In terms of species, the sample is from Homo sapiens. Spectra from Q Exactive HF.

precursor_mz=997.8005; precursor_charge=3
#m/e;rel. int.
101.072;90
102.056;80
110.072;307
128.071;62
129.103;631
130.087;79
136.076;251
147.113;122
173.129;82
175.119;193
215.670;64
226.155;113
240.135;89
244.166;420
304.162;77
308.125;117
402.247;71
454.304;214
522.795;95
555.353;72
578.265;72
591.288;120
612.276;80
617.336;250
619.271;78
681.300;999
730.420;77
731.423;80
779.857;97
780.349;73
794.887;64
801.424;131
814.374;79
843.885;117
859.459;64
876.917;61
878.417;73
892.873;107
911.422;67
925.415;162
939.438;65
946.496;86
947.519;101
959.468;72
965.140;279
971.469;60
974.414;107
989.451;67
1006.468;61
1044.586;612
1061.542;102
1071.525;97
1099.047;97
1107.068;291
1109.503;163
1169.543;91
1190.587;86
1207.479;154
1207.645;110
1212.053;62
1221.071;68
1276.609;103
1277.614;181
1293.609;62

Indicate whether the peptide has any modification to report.
Yes, this peptide has phosphorylation on S5.

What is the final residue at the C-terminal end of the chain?
Lysine, K.

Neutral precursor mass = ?
2990.380 Da, calculated as (m/z − 1.00728) × 3.

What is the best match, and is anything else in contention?
1) YREYS[+79.9663]PPYAPSHQQYPPSHATPLPK (99%)

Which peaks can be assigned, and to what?
immonium Q (101.072), immonium E (102.056), immonium H (110.072), y1-H2O (129.103), y1-NH3 (130.087), immonium Y (136.076), y1 (147.113), y2-H2O (226.155), y2 (244.166), y4 (454.304), y10^2+ (522.795), y5 (555.353), int PSHQQ (578.265), int PPSHAT (591.288), b4 (612.276), b5-H3PO4 (681.300), b13-H3PO4^2+ (779.857), b13-H3PO4^2+ isotope (780.349), b14-H3PO4^2+ (843.885), b14^2+ (892.873), b15-H3PO4^2+ (925.415), y9 (947.519), precursor-H3PO4^3+ (965.140), b15^2+ (974.414), y10 (1044.586), y20^2+ (1107.068), b9-H3PO4 (1109.503), b9 (1207.479), y11 (1207.645), b11-H3PO4 (1293.609)

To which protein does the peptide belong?
Zinc finger CCCH domain-containing protein 4 (ZC3H4, Q9UPT8), residues 155 to 179.